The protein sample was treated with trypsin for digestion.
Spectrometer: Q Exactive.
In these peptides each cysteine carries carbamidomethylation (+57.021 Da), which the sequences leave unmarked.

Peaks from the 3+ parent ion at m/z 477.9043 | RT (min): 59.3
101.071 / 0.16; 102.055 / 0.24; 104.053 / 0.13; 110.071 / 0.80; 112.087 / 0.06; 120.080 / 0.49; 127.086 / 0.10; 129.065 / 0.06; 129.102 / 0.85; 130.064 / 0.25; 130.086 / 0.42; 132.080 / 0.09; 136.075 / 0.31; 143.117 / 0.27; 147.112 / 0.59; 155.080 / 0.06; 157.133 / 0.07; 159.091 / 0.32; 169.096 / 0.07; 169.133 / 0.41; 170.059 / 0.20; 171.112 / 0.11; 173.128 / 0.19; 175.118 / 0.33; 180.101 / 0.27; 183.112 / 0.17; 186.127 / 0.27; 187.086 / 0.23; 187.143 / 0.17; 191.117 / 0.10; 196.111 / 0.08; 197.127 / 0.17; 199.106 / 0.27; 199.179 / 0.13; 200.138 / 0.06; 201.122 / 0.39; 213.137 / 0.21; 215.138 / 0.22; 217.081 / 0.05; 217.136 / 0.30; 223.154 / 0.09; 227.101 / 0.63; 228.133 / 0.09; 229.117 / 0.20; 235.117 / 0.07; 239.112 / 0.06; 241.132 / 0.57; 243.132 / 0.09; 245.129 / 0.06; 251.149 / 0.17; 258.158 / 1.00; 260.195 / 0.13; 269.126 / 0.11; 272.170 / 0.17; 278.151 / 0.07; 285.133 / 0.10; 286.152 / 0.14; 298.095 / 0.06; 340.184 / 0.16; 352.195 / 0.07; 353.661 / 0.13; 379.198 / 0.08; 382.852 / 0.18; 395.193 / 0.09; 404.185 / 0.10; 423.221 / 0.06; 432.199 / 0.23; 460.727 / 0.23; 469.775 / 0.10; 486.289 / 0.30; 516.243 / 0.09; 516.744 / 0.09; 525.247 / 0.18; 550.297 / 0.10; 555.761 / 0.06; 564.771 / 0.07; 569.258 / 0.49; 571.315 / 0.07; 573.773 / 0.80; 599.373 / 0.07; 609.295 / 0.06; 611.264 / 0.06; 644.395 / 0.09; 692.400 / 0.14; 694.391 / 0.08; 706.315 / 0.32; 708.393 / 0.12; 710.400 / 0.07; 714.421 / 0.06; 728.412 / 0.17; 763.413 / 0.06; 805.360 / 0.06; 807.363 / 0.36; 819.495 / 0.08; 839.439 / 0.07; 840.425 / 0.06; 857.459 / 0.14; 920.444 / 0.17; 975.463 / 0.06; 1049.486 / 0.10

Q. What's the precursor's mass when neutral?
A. 1430.691 Da, i.e. (m/z − 1.00728) × 3.

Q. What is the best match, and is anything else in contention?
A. WVPEITHHCPR
Posterior probability: 99%

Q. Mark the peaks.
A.
* 175.118 = y1
* 272.170 = y2
* 432.199 = y3
* 569.258 = y4
* 285.133 = y4²⁺
* 706.315 = y5
* 353.661 = y5²⁺
* 807.363 = y6
* 404.185 = y6²⁺
* 920.444 = y7
* 460.727 = y7²⁺
* 1049.486 = y8
* 525.247 = y8²⁺
* 573.773 = y9²⁺
* 382.852 = y9³⁺
* 286.152 = b2
* 516.243 = y8-H2O²⁺
* 564.771 = y9-H2O²⁺
* 258.158 = a2
* 340.184 = int(PEI)
* 352.195 = int(ITH)
* 102.055 = immonium E
* 110.071 = immonium H
* 112.087 = immonium R-NH3
* 159.091 = immonium W
* 516.744 = y8-H2O²⁺ M+1